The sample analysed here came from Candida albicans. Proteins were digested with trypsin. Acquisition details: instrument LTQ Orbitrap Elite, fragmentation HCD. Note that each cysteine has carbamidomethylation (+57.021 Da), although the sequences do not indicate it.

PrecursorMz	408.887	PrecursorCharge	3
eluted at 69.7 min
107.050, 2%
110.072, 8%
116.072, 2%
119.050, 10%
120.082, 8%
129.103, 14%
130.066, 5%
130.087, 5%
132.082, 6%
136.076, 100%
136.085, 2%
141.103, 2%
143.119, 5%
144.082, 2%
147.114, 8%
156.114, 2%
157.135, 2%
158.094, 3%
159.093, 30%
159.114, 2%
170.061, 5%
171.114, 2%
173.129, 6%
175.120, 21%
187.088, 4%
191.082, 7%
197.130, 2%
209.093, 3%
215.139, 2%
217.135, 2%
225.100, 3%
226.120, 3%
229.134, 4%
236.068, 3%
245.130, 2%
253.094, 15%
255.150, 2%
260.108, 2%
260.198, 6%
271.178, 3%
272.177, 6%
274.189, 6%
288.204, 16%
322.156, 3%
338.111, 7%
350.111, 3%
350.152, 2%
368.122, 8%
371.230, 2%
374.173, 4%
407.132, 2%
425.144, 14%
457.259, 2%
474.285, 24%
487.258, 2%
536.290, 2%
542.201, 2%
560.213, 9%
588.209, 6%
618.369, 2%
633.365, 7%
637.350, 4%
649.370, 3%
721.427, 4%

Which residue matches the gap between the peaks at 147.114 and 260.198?
The residue matching the gap of 113.084 is leucine or isoleucine (L/I), residue mass 113.084.

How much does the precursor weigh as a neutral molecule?
Taking the proton mass 1.00728 off the m/z and then multiplying by 3 gives 1223.639 Da.

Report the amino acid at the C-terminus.
K = lysine.

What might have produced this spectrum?
YWNKPFELK [0.99]

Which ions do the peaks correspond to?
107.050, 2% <?>
110.072, 8% <?>
116.072, 2% <?>
119.050, 10% <?>
120.082, 8% <imm. F>
129.103, 14% <y1-18>
130.066, 5% <?>
130.087, 5% <y1-17>
132.082, 6% <?>
136.076, 100% <imm. Y>
136.085, 2% <?>
141.103, 2% <?>
143.119, 5% <?>
144.082, 2% <?>
147.114, 8% <y1>
156.114, 2% <?>
157.135, 2% <?>
158.094, 3% <?>
159.093, 30% <imm. W>
159.114, 2% <?>
170.061, 5% <?>
171.114, 2% <?>
173.129, 6% <?>
175.120, 21% <?>
187.088, 4% <?>
191.082, 7% <?>
197.130, 2% <?>
209.093, 3% <?>
215.139, 2% <?>
217.135, 2% <?>
225.100, 3% <?>
226.120, 3% <?>
229.134, 4% <?>
236.068, 3% <?>
245.130, 2% <?>
253.094, 15% <?>
255.150, 2% <?>
260.108, 2% <?>
260.198, 6% <y2>
271.178, 3% <?>
272.177, 6% <?>
274.189, 6% <?>
288.204, 16% <?>
322.156, 3% <a2>
338.111, 7% <?>
350.111, 3% <?>
350.152, 2% <b2>
368.122, 8% <?>
371.230, 2% <y3-18>
374.173, 4% <PFE internal>
407.132, 2% <?>
425.144, 14% <?>
457.259, 2% <?>
474.285, 24% <?>
487.258, 2% <PFEL internal>
536.290, 2% <?>
542.201, 2% <?>
560.213, 9% <?>
588.209, 6% <?>
618.369, 2% <?>
633.365, 7% <y5>
637.350, 4% <?>
649.370, 3% <?>
721.427, 4% <?>
Likely also present: DHDGYYWIR (3+), giving y1 at 175.120 | b2 at 253.094 | y2 at 288.204 | b3 at 368.122 | b4 at 425.144 | y3 at 474.285 | b5 at 588.209 | y4 at 637.350